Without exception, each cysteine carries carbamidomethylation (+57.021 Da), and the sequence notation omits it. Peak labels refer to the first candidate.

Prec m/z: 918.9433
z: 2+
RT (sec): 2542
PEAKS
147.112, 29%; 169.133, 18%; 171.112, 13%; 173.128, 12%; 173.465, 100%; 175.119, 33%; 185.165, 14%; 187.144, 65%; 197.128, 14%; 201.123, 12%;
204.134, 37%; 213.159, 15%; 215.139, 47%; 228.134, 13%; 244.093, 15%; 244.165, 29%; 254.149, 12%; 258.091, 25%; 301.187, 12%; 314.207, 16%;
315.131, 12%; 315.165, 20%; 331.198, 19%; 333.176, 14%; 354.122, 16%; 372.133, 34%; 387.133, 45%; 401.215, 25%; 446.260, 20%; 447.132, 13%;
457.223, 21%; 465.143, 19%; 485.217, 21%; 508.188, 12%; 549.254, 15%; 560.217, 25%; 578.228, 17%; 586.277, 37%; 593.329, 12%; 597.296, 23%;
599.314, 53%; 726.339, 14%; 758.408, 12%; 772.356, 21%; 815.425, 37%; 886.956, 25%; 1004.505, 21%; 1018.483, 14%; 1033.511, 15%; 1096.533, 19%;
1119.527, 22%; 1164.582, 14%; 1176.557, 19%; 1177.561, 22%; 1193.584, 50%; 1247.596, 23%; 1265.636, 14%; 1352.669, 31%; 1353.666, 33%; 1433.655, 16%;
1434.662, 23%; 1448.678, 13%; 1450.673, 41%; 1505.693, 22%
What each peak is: 147.112 = y1 +K, 204.134 = y2 +G, 333.176 = y3 +E, 446.260 = y4 +L, 593.329 = y5 +F, 1164.582 = y12, 1265.636 = y13 +T, 1352.669 = y14 +S, 372.133 = b3 +M[Oxidation]SH, 485.217 = b4 +I, 315.165 = y3-H2O, 1033.511 = y10-NH3, 354.122 = b3-H2O, 549.254 = b12-H2O++, 457.223 = a4, 1353.666 = y14 13C
Proposed peptides:
  M[Oxidation]SHISTGGGASLEFLEGK [strong]
Modified residues: oxidation on M1
Chemical formula: C78H125N21O28S
Mass error: -0.2 ppm
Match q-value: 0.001
Observed mass: 1835.872 Da

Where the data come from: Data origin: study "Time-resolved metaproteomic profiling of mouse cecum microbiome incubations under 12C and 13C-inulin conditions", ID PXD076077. Proteolysis was carried out with trypsin. For these measurements the instrument was Orbitrap Fusion and fragmentation was done by HCD.